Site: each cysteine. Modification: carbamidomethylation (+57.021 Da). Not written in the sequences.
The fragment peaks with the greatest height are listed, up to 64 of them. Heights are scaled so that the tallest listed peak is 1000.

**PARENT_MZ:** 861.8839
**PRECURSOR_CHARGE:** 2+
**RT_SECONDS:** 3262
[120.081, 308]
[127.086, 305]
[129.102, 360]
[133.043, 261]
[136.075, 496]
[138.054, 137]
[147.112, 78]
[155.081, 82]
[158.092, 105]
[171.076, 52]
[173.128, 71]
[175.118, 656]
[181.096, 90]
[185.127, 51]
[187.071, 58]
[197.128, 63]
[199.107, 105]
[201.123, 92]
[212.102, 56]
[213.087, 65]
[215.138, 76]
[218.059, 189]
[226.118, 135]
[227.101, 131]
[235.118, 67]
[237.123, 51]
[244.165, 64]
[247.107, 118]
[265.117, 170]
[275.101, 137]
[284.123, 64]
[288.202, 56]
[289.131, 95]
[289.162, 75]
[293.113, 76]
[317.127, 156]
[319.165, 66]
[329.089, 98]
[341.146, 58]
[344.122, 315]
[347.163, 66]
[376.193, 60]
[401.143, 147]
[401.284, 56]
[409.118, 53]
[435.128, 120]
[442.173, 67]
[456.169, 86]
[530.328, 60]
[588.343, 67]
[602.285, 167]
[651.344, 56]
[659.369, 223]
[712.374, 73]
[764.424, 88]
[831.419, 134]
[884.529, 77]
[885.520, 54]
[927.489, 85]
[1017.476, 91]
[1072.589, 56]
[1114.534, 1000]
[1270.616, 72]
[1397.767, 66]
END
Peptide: EYCGVPGEGDEELLR - 0.99
Formula: C72H111N19O28S | Backbone bonds with an ion: 10 of 14 | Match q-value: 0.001 | Protein match: Protein AMBP (AMBP, A0A6I9IF74) | Residues: 335-349 | Measured neutral mass: 1721.753 Da | Order not fixed by the main ion series: E1-Y2, G4-V5, G7-E8, G9-D10
Labelled peaks: 1114.53 = y10+ | 175.12 = y1+ | 136.08 = immonium Y | 133.04 = immonium C(cam) | 659.37 = y5+ | 265.12 = a2+ | 317.13 = CGV internal | 275.10 = b2-H2O+ | 831.42 = y7+ | 435.13 = b3-H2O+ | 158.09 = y1-NH3+ | 1017.48 = y9+ | 456.17 = PGEGD internal | 293.11 = b2+ | 1270.62 = y12+ | 284.12 = PGE internal | 530.33 = y4+ | 341.15 = PGEG internal | 288.20 = y2+ | 401.28 = y3+

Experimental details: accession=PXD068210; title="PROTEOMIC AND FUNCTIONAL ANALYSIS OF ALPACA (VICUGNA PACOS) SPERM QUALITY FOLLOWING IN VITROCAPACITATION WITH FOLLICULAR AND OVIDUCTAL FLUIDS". Species: Vicugna pacos. The study asks how follicular fluid and oviductal fluid from the peri-ovulatory female tract shape alpaca sperm capacitation. Pooled sperm were incubated in Fert-TALP alone or with 20% follicular or oviductal fluid, and sperm function and proteomes were compared. The fluids themselves were also profiled. The runs here are duplicate injections of pooled follicular fluid. Sample conditions: material: follicular fluid; time: preovulatory (7-9 mm follicles). The sample was digested using trypsin. MS/MS on Q Exactive, fragmentation by HCD.